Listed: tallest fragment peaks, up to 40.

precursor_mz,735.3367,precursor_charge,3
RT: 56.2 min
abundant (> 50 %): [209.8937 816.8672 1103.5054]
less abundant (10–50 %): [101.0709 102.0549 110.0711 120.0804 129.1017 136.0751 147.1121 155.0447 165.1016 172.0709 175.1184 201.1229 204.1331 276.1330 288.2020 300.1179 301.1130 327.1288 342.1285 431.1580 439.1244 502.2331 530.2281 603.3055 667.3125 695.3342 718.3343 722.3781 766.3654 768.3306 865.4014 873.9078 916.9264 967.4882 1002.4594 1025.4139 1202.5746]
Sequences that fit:
1. GNEASLPSDMVTHFDADEIR	secure, 99%
Modifications: none
Precursor mass error: +1.4 ppm
Share of listed intensity explained: 60%
Precursor neutral mass: 2202.988 Da
Fragment matches: y14++ at 816.8672; y9 at 1103.5054; imm F at 120.0804; b2 at 172.0709; y8 at 1002.4594; y7 at 865.4014; y16++ at 916.9264; imm E at 102.0549; b3 at 301.1130; y2 at 288.2020; y6 at 718.3343; PSD internal at 300.1179; y10 at 1202.5746; b2-NH3 at 155.0447; y1 at 175.1184; PSDM internal at 431.1580; y11++ at 667.3125; SL internal at 201.1229; y5 at 603.3055; PSDMV internal at 530.2281; imm H at 110.0711

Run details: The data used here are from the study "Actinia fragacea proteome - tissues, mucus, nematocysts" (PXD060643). Sample from Actinia fragacea. Proteome survey of the sea anemone Actinia fragacea, comparing the venomous nematocyst extract with four tissues (acrorhagi, tentacles, mesenteric filaments, column) and mucus secretion. Nematocysts were isolated from pooled tentacles of specimen batches, and tissues and mucus were dissected from three specimens, to catalogue toxins, antimicrobial peptides and other bioactive proteins. Conditions of this sample: extract: SDT buffer protein extract, trypsin digest. Proteins were cut into peptides with trypsin. MS instrument: Q Exactive HF.